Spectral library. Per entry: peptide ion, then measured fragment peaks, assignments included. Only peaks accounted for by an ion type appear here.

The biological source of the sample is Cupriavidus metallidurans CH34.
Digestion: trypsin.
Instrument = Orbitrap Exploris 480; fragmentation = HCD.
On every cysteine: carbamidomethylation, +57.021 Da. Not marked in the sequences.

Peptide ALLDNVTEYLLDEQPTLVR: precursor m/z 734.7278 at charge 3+
157.133 <258>[a2] 175.119 <289>[y1] 181.097 <45>[int PT-H2O] 185.128 <205>[b2] 185.163 <48>[int LV-CO] 199.108 <41>[int PT] 201.124 <74>[int VT] 213.160 <64>[int LV] 215.139 <69>[int TL] 217.082 <120>[int DE-CO]
229.119 <121>[int LD] 230.077 <62>[int DN] 245.076 <186>[int DE] 274.188 <111>[y2] 293.189 <105>[y5^2+] 294.181 <44>[int PTL-H2O] 312.193 <44>[int PTL] 329.145 <59>[int DNV] 342.203 <49>[int LLD] 343.160 <70>[int LDN]
348.214 <38>[y6-H2O^2+] 387.271 <55>[y3] 488.320 <141>[y4] 510.255 <39>[b5-NH3] 585.371 <999>[y5] 609.321 <53>[b6-NH3] 626.349 <71>[b6] 695.416 <49>[y6-H2O] 696.406 <116>[y6-NH3] 713.428 <239>[y6]
838.440 <75>[y14^2+] 842.471 <312>[y7] 856.443 <97>[b8] 940.472 <73>[y8-NH3] 957.500 <575>[y8] 1019.498 <125>[b9] 1070.583 <361>[y9] 1115.568 <41>[b10-NH3] 1183.678 <54>[y10] 1475.768 <49>[y12]
ID confidence: 99%

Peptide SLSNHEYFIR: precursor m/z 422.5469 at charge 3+
136.076 <652>[imm. Y] 158.092 <110>[y1-NH3] 173.128 <999>[a2] 175.119 <616>[y1] 201.123 <232>[b2] 271.177 <93>[y2-NH3] 288.203 <91>[y2] 432.721 <190>[y6^2+] 524.750 <110>[y8-NH3^2+] 533.264 <91>[y8^2+]
598.334 <197>[y4] 727.378 <190>[y5] 864.431 <92>[y6]
ID confidence: 99%